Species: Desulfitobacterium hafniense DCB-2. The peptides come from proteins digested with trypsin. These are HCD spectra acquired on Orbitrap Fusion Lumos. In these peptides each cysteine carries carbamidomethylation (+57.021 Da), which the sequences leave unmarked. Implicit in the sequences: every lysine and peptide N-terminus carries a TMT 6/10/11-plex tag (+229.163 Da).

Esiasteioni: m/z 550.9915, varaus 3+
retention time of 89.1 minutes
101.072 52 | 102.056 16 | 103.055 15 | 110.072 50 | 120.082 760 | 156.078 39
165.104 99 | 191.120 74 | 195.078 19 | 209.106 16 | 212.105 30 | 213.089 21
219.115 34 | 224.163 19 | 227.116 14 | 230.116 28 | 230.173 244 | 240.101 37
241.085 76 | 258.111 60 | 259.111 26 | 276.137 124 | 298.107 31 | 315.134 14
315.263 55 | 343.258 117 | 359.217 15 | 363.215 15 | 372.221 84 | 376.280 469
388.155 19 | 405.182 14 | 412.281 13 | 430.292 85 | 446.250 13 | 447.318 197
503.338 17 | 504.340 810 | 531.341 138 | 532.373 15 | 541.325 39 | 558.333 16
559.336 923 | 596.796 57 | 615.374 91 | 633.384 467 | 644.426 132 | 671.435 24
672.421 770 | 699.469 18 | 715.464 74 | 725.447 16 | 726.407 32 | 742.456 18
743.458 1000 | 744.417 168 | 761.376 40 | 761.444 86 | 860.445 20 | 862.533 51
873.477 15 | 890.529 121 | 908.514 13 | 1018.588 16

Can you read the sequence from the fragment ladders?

The uncharged mass of the precursor at m/z 550.9915 (3+) is 1649.953 Da.

The y ladder begins at 19.018 (water plus a proton) and is read from the C-terminus:
y1 376.280: +357.262 = K(+229.16)
y2 447.318: +71.038 = A
y3 504.340: +57.022 = G
y4 633.384: +129.044 = E
y5 761.444: +128.060 = Q
y6 908.514: +147.070 = F
From: last y ion; to: whole peptide (MH+); difference: 742.45 = an unresolved gap

The b ladder begins at 1.007 (a proton) and is read from the N-terminus:
b1 343.258: +342.251 = L/I with the terminal +229.16
b2 430.292: +87.034 = S
b3 559.336: +129.044 = E
b4 672.421: +113.085 = L/I
b5 743.458: +71.037 = A
b6 890.529: +147.071 = F
b7 1018.588: +128.059 = Q

Peptide: ISEIAFQEGAK | calculated mass: 1649.939 Da. Telling L from I takes more than these masses.

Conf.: 99%
Fragment assignments:
  101.072 imm. Q
  102.056 imm. E
  120.082 imm. F
  191.120 int. AF-CO
  219.115 int. AF
  224.163 y2++
  230.116 int. QE-CO
  230.173 tag ion
  240.101 int. QE-H2O
  258.111 int. QE
  276.137 int. FQ
  315.134 int. QEG
  315.263 a1
  343.258 b1
  372.221 y5-H2O++
  376.280 y1
  405.182 int. FQE
  412.281 b2-H2O
  430.292 b2
  446.250 y6-NH3++
  447.318 y2
  504.340 y3
  531.341 a3
  541.325 b3-H2O
  559.336 b3
  615.374 y4-H2O
  633.384 y4
  644.426 a4
  672.421 b4
  715.464 a5
  725.447 b5-H2O
  743.458 b5
  744.417 y5-NH3
  761.444 y5
  862.533 a6
  890.529 b6
  908.514 y6
  1018.588 b7